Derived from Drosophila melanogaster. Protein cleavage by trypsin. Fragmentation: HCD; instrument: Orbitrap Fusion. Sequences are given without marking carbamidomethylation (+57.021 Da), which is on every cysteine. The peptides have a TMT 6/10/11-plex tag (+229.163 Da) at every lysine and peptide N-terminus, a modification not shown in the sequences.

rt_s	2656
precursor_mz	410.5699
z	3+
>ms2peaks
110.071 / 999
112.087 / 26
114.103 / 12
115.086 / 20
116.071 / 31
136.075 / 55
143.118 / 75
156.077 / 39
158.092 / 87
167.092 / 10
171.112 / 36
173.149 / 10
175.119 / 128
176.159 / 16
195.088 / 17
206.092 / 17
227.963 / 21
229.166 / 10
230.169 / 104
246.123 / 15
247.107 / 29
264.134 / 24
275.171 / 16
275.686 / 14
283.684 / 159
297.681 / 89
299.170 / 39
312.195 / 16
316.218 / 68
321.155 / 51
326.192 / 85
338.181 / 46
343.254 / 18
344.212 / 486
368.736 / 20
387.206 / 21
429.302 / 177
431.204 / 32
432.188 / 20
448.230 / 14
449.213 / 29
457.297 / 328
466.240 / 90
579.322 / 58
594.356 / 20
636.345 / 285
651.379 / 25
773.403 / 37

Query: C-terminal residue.
Arginine (R).

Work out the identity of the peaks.
y1 = 175.12; y2 = 338.18; y3 = 466.24; y4 = 579.32; y5 = 636.35; y6 = 773.40; y6 2+ = 387.21; b1 = 344.21; b2 = 457.30; b3 = 594.36; b3 2+ = 297.68; b4 = 651.38; b4 2+ = 326.19; y1-NH3 = 158.09; y2-NH3 = 321.16; y3-H2O = 448.23; y3-NH3 = 449.21; a1 = 316.22; a2 = 429.30; int(GI-CO) = 143.12; int(HG-CO) = 167.09; int(GI) = 171.11; int(HG) = 195.09; int(GIQ) = 299.17; Imm-H = 110.07; Imm-R-NH3 = 112.09; Imm-Y = 136.08; tag ion = 230.17

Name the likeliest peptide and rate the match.
NLHGIQYR (almost certain, 99%)

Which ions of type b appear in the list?
b1, b2, b3 and b4.

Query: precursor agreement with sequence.
The error is -0.1 ppm, given a calculated m/z of 410.5699.

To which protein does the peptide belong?
tRNA (cytosine(34)-C(5))-methyltransferase (Nsun2, Q9W4M9), residues 296 to 303.